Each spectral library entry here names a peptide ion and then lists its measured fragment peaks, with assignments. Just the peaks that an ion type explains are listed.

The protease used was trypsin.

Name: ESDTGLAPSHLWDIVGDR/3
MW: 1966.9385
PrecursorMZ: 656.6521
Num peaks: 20
102.057 13 a1
110.071 26 Imm-H
189.087 21 a2
251.150 9 internal-HL
347.168 12 y3
415.143 12 b4-H2O
446.235 10 y4
547.271 17 y9-NH3++
559.323 29 y5
674.346 31 y6
860.426 84 y7
973.511 56 y8
1110.570 52 y9
1197.600 16 y10
1294.655 100 y11
1365.691 74 y12
1478.780 11 y13
1535.797 40 y14
1636.851 15 y15
1751.885 9 y16
Probability: 99%

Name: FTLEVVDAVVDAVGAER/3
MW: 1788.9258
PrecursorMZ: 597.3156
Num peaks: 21
120.081 29 Imm-F
175.118 18 y1
221.129 7 a2
231.113 5 b2-H2O
243.136 7 internal-LE
314.171 6 internal-VVD
358.171 13 y3-NH3
375.199 7 y3
415.193 5 y4-NH3
432.221 75 y4
491.251 9 b4
531.289 43 y5
590.316 12 b5
602.326 49 y6
717.352 100 y7
804.409 13 b7
816.421 58 y8
857.442 9 b8-H2O
875.454 22 b8
915.495 9 y9
974.521 10 b9
Probability: 99%

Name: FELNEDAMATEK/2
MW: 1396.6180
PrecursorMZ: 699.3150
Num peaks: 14
120.081 68 Imm-F
129.102 100 y1-H2O
249.126 39 a2
274.120 14 internal-AMA
277.121 37 b2
377.205 8 y3
448.242 9 y4
579.283 9 y5
650.316 14 y6
765.342 17 y7
894.386 17 y8
991.413 7 y9-NH3
1008.431 27 y9
1121.514 23 y10
Probability: 99%